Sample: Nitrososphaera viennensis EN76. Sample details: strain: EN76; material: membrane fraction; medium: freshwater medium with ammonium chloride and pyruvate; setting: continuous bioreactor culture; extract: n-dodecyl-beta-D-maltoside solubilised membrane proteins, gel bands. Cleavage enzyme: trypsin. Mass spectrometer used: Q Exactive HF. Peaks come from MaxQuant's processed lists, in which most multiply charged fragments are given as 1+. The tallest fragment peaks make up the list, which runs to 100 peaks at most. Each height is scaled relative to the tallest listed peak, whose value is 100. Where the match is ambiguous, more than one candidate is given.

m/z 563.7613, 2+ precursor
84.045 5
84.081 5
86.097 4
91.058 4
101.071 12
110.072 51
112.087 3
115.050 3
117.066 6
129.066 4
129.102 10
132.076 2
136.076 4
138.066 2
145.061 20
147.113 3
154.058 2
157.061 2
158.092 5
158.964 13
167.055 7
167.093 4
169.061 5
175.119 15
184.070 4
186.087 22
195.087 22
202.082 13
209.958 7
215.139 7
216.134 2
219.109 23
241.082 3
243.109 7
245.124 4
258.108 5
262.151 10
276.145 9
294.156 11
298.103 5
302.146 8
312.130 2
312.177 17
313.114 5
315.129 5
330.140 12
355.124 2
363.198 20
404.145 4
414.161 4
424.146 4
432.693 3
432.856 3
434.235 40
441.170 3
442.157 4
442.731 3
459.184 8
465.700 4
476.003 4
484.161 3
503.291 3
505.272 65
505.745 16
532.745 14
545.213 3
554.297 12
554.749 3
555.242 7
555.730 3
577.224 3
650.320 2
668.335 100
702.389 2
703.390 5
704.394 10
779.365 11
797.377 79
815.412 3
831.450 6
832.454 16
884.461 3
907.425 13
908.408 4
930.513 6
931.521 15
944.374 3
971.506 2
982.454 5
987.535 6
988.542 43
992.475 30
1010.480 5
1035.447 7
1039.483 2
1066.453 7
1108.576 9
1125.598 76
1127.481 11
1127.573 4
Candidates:
1) SGGQEYAATSR [99%]
PTMs: none | Formula: C45H71N15O19 | Cleavages seen: 10 of 10 | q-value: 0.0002 | From protein: Copper resistance protein CopC/CopD (NVIE_014300, A0A060HK45) | Protein positions: 421-431 | Residues whose order the peaks leave open: none
Fragment annotation: 84.045 -> imm. E-18; 101.071 -> imm. Q; 112.087 -> imm. R-17; 115.050 -> internal-GG; 117.066 -> a2; 136.076 -> imm. Y; 145.061 -> b2; 158.092 -> y1-17; 175.119 -> y1; 184.070 -> b3-18; 186.087 -> internal-GQ; 202.082 -> b3; 243.109 -> internal-GGQ; 245.124 -> y2-17; 258.108 -> internal-QE; 262.151 -> y2; 302.146 -> a4; 312.130 -> b4-18; 313.114 -> b4-17; 315.129 -> internal-GQE; 330.140 -> b4; 363.198 -> y3; 434.235 -> y4; 441.170 -> b5-18; 442.157 -> b5-17; 459.184 -> b5; 505.272 -> y5; 554.749 -> precursor-18^2; 555.242 -> precursor-17^2; 650.320 -> y6-18; 668.335 -> y6; 779.365 -> y7-18; 797.377 -> y7; 907.425 -> y8-18; 908.408 -> y8-17; 982.454 -> y9; 1039.483 -> y10